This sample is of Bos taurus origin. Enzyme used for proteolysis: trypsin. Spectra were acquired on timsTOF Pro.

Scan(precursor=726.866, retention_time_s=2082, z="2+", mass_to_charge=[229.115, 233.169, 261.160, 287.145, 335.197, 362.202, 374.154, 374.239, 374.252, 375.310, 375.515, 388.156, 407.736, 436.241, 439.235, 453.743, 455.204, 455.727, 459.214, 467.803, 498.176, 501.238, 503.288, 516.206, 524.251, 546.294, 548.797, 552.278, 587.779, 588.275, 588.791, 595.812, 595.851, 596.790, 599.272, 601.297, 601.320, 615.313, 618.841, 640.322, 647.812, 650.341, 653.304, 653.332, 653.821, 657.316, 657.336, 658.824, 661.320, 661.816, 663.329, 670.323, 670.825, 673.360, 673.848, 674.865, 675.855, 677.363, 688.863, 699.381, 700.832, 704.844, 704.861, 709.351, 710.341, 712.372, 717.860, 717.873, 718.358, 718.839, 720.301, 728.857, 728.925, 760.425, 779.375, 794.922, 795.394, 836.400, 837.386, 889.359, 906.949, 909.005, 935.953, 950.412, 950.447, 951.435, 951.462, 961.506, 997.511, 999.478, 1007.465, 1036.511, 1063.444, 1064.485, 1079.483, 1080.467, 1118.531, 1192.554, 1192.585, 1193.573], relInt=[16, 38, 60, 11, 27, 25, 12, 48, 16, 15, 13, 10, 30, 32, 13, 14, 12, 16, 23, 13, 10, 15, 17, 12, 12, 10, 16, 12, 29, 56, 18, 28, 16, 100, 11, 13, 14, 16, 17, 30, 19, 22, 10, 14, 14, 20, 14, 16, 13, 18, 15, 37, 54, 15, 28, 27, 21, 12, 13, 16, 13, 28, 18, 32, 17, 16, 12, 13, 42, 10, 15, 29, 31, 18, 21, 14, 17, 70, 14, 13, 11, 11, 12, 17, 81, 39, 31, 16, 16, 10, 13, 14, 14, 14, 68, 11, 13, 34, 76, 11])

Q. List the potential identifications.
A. IFLENGEDVTTSK
Chance of being right: 0.99

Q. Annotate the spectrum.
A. 596.79 y11^2 | 950.45 y9 | 836.40 y8 | 1079.48 y10 | 261.16 b2 | 588.28 y11-17^2 | 670.83 y12^2+i | 374.24 b3 | 718.36 prec-17^2 | 233.17 a2 | 670.32 y12^2 | 1192.55 y11 | 436.24 y4 | 587.78 y11-18^2 | 335.20 y3 | 650.34 y6 | 779.38 y7 | 657.32 b6-17 | 661.82 y12-17^2 | 503.29 b4 | 661.32 y12-18^2 | 1118.53 b10 | 717.86 prec-18^2 | 999.48 b9-18

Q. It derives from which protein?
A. Guanylate cyclase (GUCY2C, F1N5B2), residues 337 to 349 (other genes whose proteins hold it: 1).

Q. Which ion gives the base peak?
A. That peak, m/z 596.790, is y11^2: the last 11 residues (LENGEDVTTSK), charge 2+.